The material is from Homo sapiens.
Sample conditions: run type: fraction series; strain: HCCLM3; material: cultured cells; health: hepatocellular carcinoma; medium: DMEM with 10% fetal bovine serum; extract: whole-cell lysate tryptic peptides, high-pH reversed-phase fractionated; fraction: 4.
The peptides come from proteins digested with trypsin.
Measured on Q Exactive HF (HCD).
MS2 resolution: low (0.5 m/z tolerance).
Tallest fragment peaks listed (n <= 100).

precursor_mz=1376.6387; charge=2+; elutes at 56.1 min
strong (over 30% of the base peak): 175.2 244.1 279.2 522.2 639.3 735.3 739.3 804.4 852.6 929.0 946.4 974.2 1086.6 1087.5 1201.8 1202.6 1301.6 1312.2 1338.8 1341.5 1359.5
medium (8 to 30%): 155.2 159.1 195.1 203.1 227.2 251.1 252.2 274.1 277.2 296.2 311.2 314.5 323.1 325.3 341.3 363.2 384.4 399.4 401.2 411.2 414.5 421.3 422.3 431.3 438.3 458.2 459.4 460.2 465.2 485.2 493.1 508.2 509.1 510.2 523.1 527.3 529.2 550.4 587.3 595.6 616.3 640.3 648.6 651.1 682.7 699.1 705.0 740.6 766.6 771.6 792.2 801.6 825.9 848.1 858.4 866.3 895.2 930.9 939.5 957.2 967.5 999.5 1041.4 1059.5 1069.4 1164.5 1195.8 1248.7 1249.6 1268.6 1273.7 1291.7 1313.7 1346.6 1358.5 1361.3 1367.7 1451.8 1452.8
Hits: {"FMEENEGHIVDIHDFSLGSSPHVR": "99%"}
Cleavages seen: 10 of 23; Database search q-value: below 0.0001; Protein match: CD109 antigen (CD109, Q6YHK3); Protein positions: 664-687; Order taken from the database: F1-M2, E3-D11, H13-D14, G18-P21
Assignments:
- 175.2: y1
- 274.1: y2
- 411.2: y3
- 739.3: y7
- 852.6: y8
- 939.5: y9
- 1086.6: y10
- 1338.8: y12
- 1451.8: y13
- 279.2: b2
- 1301.6: b11
- 1069.4: b9-H2O
- 251.1: a2
- 946.4: a8
- 1059.5: a9
- 1367.7: prec-H2O^2
- 1452.8: y13 13C